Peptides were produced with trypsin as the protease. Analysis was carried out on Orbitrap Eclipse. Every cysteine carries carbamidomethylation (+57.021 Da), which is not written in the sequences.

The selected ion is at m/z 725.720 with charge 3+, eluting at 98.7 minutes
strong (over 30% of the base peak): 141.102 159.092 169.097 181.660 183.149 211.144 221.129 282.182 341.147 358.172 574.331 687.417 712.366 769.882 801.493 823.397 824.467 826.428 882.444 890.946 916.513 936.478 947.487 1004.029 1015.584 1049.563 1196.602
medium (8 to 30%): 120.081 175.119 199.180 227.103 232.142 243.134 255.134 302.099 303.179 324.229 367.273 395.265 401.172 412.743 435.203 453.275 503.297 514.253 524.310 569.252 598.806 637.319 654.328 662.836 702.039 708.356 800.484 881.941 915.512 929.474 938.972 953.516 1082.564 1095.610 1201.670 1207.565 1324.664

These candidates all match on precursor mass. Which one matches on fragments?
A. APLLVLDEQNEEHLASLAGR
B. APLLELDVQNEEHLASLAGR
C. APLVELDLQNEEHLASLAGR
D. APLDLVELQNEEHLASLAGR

Final answer: B, APLLELDVQNEEHLASLAGR.

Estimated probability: 99%
Ions assigned:
- 141.102: a2+
- 169.097: b2+
- 175.119: y1+
- 183.149: internal-PL-CO
- 211.144: internal-PL
- 232.142: y2+
- 243.134: internal-LE
- 282.182: b3+
- 303.179: y3+
- 324.229: internal-PLL
- 367.273: a4+
- 395.265: b4+
- 412.743: y8++
- 453.275: internal-PLLE
- 503.297: y5+
- 524.310: b5+
- 574.331: y6+
- 598.806: y11++
- 654.328: y12-NH3++
- 662.836: y12++
- 687.417: y7+
- 702.039: y19+++
- 712.366: y13++
- 769.882: y14++
- 824.467: y8+
- 826.428: y15++
- 881.941: y16-H2O++
- 882.444: y16-NH3++
- 890.946: y16++
- 936.478: y9-NH3+
- 938.972: y17-NH3++
- 947.487: y17++
- 953.516: y9+
- 1004.029: y18++
- 1082.564: y10+
- 1196.602: y11+
- 1324.664: y12+